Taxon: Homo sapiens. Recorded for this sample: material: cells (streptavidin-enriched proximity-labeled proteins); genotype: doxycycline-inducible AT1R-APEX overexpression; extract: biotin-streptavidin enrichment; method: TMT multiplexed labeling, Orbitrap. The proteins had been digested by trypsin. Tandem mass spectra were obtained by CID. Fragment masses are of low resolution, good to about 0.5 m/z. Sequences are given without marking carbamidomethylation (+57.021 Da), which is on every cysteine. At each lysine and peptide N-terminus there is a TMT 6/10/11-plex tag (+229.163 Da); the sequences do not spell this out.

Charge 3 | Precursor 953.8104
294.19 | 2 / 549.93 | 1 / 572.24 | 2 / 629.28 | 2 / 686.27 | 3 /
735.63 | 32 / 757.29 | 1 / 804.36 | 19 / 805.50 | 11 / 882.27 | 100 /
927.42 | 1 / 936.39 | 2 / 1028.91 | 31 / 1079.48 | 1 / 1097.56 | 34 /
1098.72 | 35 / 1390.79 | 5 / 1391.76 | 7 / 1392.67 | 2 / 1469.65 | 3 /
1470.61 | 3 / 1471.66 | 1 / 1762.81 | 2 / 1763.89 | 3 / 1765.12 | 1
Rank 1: GPPPPEPPVPPVPGGGGEEEAGGPGGADR [good, 90%]
Elemental formula: C122[13C]4H192N33[15N]O42
Calculated mass: 2858.4038 Da
Mass error: +2.0 ppm
Matched intensity: 81%
Protein: Adhesion G protein-coupled receptor L1 (ADGRL1, O94910)
Position in protein: 1302-1330
Observed mass: 2858.409 Da
Residues whose order the peaks leave open: G1-E6, P7-V9, P10-V12, P13-E20, P24-R29
Annotated peaks:
572.24	y6+
629.28	y7+
686.27	y8+
757.29	y9+
1469.65	y17+
735.63	y17++
1762.81	y20+
882.27	y20++
1028.91	y23++
804.36	b6+
1097.56	b9+
1390.79	b12+
805.50	b6+ isotope
1470.61	y17+ isotope